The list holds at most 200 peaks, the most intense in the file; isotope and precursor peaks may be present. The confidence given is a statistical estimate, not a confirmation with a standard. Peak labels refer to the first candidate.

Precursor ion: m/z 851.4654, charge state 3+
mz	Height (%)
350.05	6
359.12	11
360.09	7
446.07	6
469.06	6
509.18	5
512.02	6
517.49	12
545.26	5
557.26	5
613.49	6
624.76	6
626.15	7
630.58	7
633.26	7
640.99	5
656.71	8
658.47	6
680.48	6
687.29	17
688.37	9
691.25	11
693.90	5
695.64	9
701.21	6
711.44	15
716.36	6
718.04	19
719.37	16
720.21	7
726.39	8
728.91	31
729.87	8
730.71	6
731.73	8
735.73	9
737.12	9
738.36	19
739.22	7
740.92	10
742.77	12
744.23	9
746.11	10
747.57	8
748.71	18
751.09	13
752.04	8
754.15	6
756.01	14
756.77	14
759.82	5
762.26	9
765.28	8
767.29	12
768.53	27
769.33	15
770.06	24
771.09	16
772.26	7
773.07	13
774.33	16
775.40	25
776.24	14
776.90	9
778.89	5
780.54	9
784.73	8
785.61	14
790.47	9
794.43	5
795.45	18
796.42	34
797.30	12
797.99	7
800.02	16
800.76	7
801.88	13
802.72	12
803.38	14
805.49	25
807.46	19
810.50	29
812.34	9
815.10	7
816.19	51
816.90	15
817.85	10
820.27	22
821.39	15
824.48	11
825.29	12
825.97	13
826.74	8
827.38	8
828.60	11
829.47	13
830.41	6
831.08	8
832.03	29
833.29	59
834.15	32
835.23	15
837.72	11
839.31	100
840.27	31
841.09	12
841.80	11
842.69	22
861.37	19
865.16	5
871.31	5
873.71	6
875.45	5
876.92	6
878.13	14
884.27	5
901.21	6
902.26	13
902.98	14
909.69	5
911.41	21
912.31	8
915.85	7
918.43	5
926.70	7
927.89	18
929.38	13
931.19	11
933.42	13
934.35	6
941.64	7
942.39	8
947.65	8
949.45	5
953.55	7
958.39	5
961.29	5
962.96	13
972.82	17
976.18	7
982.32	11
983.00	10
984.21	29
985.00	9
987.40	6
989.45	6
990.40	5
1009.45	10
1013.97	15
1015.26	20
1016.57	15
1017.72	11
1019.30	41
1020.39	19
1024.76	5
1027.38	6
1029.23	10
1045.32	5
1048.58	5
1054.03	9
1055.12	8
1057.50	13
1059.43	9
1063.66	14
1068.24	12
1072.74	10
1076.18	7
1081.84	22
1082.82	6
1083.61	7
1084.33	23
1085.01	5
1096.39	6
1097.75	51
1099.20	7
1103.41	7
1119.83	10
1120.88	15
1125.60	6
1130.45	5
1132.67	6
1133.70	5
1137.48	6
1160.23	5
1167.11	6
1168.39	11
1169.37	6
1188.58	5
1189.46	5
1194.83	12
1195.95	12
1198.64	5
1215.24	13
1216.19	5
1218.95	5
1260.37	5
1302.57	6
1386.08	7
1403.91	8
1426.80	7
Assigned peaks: 359.12 is y3, 446.07 is y4, 687.29 is y7, 688.37 is y7 M+1, 911.41 is b10, 912.31 is b10 M+1, 927.89 is y20 2+, 933.42 is b20 2+, 982.32 is b11, 1054.03 is b23 2+, 1097.75 is b24 2+ or y11
Top candidate: AAEQNLAAAAATPGFALALLGLASSPR (prob. 90%)
Modifications: none; Formula: C113H186N32O35; Precursor error: -0.6 ppm; Share of listed intensity explained: 7%; Bond coverage: 6 of 26; Neutral mass: 2551.374 Da; Residues the ladder does not order: A1-A7, T12-L20, G21-A23, S25-R27

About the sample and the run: Digestion: trypsin. The technique used to fragment the peptides was CID. MS2 resolution: low (0.5 m/z tolerance).